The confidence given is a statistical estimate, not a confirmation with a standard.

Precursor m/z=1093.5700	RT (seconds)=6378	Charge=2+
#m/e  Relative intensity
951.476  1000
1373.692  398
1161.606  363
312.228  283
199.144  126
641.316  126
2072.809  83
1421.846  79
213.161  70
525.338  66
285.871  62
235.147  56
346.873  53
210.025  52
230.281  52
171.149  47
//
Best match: VVIVNSNSPDPIPNVETTYK, probability 90%
Mods: none
Molecular formula: C97H156N24O33
Precursor error: -0.6 ppm
Explained intensity: 85%
Backbone bonds with an ion: 7 of 19
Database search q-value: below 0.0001
Source protein: Tyramine beta-hydroxylase (tbh-1, Q9XTQ6)
Location: 260-279
Precursor neutral mass: 2185.125 Da
Residues the ladder does not order: V4-N5, S6-S8, P9-D10, P11-I12, P13-V15, E16-K20
Assigned peaks:
171.149  a2
199.144  b2
213.161  internal VI
312.228  b3
525.338  b5
641.316  y5
951.476  y8
1161.606  y10
1373.692  y12

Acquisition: Sample from Caenorhabditis elegans. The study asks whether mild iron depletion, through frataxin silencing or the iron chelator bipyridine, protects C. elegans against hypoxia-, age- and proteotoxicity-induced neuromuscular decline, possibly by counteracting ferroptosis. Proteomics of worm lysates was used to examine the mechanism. Sample conditions: material: whole worms; extract: tryptic digest of worm lysate. enzyme=trypsin. Measured on Q Exactive.